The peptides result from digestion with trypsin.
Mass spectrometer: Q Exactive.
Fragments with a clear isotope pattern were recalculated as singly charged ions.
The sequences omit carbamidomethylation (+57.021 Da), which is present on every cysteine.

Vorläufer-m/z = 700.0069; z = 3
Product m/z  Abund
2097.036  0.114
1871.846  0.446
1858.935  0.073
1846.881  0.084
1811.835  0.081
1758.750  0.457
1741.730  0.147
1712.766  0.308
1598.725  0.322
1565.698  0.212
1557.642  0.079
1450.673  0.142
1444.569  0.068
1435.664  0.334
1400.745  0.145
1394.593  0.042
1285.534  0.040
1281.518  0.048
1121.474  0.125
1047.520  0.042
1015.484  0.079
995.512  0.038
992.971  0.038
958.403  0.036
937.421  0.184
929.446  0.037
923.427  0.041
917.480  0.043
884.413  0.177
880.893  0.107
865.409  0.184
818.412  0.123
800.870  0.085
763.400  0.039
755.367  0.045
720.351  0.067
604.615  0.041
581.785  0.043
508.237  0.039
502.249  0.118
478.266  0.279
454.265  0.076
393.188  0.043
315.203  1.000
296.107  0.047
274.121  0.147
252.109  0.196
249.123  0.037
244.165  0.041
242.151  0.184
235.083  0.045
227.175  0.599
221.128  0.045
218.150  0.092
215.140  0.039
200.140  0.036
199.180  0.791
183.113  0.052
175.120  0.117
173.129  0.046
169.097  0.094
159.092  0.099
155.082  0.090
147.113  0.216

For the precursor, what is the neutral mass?
2096.999 Da, which is the difference m/z − 1.00728 multiplied by 3.

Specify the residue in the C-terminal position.
It is lysine (K).

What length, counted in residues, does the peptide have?
It contains 18 residues.

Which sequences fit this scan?
* ILLCYSNGNHYDAVYPAK: 0.99

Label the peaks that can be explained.
147.113	y1
218.150	y2
315.203	y3
478.266	y4
763.400	y7
1435.664	y13
1598.725	y14
1758.750	y15
1871.846	y16
992.971	y17^2
227.175	b2
200.140	y2-H2O
1741.730	y15-NH3
199.180	a2
169.097	internal-PA
252.109	internal-NH
274.121	internal-LC

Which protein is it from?
OTU domain-containing protein (NEMVEDRAFT_v1g94898, A7RVN6), residues 115 to 132.

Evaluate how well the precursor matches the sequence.
The computed m/z is 700.0069; the error is therefore 0.0 ppm.

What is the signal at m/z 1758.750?
m/z 1758.750 is labelled y15, which refers to the last 15 residues (CYSNGNHYDAVYPAK), charge 1+.

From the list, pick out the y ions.
y1, y2, y3, y4, y7, y13, y14, y15, y16 and y17.